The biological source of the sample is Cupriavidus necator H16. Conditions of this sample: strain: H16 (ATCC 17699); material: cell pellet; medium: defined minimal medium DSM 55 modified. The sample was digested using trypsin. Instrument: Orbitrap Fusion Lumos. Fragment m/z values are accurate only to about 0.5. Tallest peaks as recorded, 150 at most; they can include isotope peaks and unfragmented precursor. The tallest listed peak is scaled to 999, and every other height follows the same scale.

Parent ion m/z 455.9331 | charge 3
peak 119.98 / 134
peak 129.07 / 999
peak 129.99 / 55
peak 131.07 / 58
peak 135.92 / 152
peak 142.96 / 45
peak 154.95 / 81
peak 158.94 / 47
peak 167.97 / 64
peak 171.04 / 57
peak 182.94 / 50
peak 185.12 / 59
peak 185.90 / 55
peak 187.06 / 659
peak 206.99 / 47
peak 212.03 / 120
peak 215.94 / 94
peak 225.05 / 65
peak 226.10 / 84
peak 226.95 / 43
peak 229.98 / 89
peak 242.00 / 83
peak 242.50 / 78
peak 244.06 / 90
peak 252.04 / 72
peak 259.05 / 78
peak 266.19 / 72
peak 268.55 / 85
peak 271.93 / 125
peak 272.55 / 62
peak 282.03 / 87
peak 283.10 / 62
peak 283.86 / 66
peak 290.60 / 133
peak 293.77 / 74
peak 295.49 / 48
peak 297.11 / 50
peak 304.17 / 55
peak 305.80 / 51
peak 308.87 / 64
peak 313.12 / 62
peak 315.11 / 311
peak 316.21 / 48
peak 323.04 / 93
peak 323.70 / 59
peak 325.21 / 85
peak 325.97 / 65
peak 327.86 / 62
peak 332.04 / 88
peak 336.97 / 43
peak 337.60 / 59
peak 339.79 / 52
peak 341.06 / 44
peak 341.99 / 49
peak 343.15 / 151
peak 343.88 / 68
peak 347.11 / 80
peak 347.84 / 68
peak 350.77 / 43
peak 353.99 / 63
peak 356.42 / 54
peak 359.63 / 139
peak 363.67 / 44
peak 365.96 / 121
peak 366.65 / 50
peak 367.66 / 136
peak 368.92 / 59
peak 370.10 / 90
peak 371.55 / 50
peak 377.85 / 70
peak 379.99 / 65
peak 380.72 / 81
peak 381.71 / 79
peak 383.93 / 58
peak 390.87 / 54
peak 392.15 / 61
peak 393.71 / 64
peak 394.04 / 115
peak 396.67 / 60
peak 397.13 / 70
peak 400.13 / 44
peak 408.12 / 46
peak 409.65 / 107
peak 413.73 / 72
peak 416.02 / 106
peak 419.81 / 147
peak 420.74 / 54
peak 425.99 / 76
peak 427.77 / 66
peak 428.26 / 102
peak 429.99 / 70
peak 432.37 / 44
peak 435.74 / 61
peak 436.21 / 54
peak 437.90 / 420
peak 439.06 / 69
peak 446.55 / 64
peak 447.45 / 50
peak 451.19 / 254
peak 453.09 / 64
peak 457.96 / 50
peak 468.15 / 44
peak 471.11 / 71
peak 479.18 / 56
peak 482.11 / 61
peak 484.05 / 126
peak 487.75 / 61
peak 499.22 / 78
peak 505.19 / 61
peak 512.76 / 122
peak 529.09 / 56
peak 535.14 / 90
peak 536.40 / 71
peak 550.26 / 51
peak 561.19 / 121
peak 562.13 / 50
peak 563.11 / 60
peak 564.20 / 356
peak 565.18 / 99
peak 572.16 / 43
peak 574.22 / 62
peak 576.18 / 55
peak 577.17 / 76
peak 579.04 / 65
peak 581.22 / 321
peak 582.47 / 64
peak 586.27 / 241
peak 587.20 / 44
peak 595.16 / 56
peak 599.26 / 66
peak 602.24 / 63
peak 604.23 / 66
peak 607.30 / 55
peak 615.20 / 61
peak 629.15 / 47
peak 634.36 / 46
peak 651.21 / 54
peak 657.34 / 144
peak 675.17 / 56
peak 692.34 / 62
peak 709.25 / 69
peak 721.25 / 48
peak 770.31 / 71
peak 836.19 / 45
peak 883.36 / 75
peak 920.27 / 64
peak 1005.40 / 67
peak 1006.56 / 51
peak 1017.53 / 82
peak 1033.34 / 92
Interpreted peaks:
* 187.06 = y2
* 315.11 = y3
* 428.26 = y4
* 499.22 = y5
* 586.27 = y6
* 657.34 = y7
* 468.15 = b5
* 581.22 = b6
* 709.25 = b7
* 451.19 = b5-NH3
* 564.20 = b6-NH3
* 565.18 = b6-NH3 13C
* 587.20 = y6 13C
Top candidate: QGPKGLQASAIKPA
Match confidence: almost certain, 99%
Molecular formula: C60H104N18O18
Mass error: -0.1 ppm
Intensity explained: 20%
Species: Cupriavidus necator
Neutral mass: 1364.777 Da
Order not shown by the fragments: Q1-G5, P13-A14